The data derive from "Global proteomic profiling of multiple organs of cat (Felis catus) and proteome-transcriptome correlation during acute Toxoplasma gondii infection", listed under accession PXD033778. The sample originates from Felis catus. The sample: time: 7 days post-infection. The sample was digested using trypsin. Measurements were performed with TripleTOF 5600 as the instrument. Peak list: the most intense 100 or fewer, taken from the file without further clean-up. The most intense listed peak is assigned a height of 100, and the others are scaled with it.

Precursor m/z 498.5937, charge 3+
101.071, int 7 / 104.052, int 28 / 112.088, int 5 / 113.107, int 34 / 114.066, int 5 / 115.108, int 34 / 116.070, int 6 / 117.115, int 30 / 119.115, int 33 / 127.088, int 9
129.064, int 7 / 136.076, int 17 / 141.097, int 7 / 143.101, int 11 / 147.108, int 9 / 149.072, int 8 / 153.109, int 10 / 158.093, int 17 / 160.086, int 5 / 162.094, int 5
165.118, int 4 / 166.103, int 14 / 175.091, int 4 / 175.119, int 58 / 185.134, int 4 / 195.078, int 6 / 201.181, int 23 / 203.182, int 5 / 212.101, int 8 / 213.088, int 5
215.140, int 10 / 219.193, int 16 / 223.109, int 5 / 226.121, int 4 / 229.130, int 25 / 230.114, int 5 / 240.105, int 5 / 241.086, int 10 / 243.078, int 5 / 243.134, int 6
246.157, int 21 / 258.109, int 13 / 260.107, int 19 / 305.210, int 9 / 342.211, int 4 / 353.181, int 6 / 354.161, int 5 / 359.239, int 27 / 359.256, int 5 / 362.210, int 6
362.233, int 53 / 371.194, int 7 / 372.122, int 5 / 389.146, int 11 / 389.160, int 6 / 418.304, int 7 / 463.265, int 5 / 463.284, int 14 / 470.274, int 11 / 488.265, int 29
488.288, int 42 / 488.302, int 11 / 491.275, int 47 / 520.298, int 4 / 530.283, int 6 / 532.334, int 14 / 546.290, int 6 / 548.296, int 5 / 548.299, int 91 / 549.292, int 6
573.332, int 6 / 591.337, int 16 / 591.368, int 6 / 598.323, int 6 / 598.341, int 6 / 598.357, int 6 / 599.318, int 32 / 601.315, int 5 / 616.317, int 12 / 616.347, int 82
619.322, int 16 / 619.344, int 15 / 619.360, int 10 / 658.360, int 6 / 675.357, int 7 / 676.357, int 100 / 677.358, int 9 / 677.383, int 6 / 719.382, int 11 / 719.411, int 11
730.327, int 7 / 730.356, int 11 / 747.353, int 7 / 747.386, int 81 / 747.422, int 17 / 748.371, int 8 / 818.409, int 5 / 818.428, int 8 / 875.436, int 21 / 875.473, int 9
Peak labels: 175.119 (y(1)), 246.157 (y(2)), 359.239 (y(3)), 488.288 (y(4)), 616.347 (y(5)), 818.428 (y(7)), 875.436 (y(8)), 362.233 (b(1)), 491.275 (b(2)), 548.299 (b(3)), 619.344 (b(4)), 676.357 (b(5)), 747.386 (b(6)), 158.093 (y(1)-NH3), 229.130 (y(2)-NH3), 342.211 (y(3)-NH3), 470.274 (y(4)-H2O), 598.323 (y(5)-H2O), 599.318 (y(5)-NH3), 730.356 (y(6)-NH3), 530.283 (b(3)-H2O), 601.315 (b(4)-H2O), 463.284 (a(2)), 520.298 (a(3)), 591.337 (a(4)), 129.064 (int GA), 215.140 (int EL-CO), 230.114 (int QE-CO), 243.134 (int EL), 258.109 (int QE), 260.107 (int MQ), 353.181 (int QEL-H2O), 371.194 (int QEL), 101.071 (immonium Q), 104.052 (immonium M), 112.088 (immonium R-NH3), 305.210 (tag ion), 113.107 (tag reporter), 115.108 (tag reporter), 117.115 (tag reporter), 119.115 (tag reporter), 677.358 (b(5) M+1)
Potential peptides: {"(itraq8)-GEGAGAMQELAR": "99%"}
Modified residues: an iTRAQ 8-plex tag on the N-terminus; Elemental formula: C54[13C]7H104N19[15N]O21S; Calculated monoisotopic mass: 1492.7611 Da; Matched intensity: 69%; Bond coverage: 11 of 11; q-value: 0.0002; Source protein: Translocase of inner mitochondrial membrane 17B (PCSK1N, A0ABI7W313); Residues: 70-81; Taxon: Felis catus; Precursor neutral mass: 1492.759 Da